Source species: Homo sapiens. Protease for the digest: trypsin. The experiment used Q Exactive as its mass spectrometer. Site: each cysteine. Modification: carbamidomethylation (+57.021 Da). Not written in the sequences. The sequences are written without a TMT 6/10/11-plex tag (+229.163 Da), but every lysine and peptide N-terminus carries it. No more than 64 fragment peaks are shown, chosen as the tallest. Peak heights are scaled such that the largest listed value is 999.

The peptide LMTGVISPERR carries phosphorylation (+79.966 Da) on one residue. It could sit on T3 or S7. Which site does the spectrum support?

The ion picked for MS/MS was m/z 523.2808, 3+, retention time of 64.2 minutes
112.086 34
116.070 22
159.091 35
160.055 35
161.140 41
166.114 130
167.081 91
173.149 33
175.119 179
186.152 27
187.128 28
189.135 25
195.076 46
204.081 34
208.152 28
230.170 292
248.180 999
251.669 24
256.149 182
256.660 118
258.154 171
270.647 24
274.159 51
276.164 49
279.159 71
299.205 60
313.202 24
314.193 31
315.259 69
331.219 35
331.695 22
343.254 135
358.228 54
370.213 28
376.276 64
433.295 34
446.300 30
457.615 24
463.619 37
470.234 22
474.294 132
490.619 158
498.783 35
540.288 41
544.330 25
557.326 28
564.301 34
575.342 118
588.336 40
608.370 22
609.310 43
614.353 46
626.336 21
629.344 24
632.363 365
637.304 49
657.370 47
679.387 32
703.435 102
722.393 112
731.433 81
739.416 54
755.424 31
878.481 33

Putting the modification on S7 matches b3 at 575.342, b4 at 632.363 and b5 at 731.433; putting it on T3 does not. Modification site S7, peptide LMTGVIS(ph)PERR.

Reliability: confident
What each peak is:
y1	175.119
y2	331.219
y2^2	166.114
y4^2	279.159
b1	343.254
b2	474.294
b3	575.342
b4	632.363
b5	731.433
y2-17	314.193
y4-17	540.288
y4-17^2	270.647
y5-98	626.336
y6-98	739.416
y6-98^2	370.213
y9-98^2	498.783
y10-98^2	564.301
b4-18	614.353
a1	315.259
a2	446.300
a5	703.435
p-98^3	490.619
Imm-R-17	112.086
cleaved tag	230.170